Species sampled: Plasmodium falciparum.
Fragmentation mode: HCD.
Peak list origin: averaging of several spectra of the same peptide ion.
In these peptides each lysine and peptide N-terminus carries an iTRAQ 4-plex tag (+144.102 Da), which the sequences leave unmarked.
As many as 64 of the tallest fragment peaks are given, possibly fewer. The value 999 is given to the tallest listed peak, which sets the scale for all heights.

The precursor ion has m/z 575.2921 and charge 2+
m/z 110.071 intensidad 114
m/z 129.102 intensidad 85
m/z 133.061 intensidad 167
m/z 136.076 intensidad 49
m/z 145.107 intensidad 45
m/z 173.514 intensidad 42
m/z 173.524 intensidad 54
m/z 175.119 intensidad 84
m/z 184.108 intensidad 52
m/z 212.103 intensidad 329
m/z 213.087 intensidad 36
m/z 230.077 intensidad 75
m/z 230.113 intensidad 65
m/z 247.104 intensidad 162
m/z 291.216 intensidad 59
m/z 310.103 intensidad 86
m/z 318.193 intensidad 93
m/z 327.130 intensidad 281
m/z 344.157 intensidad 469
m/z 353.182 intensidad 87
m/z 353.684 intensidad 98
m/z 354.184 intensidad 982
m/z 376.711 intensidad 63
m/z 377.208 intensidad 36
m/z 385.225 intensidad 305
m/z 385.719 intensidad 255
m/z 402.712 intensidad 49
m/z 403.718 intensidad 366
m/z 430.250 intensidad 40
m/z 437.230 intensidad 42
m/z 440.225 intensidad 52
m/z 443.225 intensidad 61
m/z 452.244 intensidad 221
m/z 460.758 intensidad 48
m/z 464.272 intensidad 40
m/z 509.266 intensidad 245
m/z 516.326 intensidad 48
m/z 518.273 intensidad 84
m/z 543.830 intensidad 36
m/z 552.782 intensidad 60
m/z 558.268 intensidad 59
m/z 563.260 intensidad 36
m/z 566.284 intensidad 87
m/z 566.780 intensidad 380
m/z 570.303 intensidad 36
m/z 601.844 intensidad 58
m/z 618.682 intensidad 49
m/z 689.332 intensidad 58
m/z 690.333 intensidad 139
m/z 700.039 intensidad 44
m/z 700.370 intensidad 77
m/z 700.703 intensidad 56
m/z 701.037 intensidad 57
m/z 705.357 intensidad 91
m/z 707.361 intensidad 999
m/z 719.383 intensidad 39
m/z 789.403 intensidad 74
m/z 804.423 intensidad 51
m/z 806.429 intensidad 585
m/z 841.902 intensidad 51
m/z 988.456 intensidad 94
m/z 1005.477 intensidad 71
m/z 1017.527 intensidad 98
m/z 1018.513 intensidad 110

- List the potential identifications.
  YRQDVPNN
Estimated confidence: high

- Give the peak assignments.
  133.061 → y1
247.104 → y2
344.157 → y3
443.225 → y4
464.272 → b2
707.361 → b4
354.184 → b4++
806.429 → b5
403.718 → b5++
452.244 → b6++
1017.527 → b7
509.266 → b7++
230.077 → y2-NH3
327.130 → y3-NH3
690.333 → b4-NH3
789.403 → b5-NH3
566.284 → precursor-H2O++
566.780 → precursor-NH3++
184.108 → int(PN-CO)
212.103 → int(PN)
136.076 → imm Y
145.107 → tag ion
1018.513 → b7 M+1

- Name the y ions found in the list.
  y1, y2, y3 and y4.

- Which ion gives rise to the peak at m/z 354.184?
  m/z 354.184 corresponds to b4++, i.e. the first 4 residues (YRQD), charge 2+.

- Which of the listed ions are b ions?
  b2, b4, b5, b6 and b7.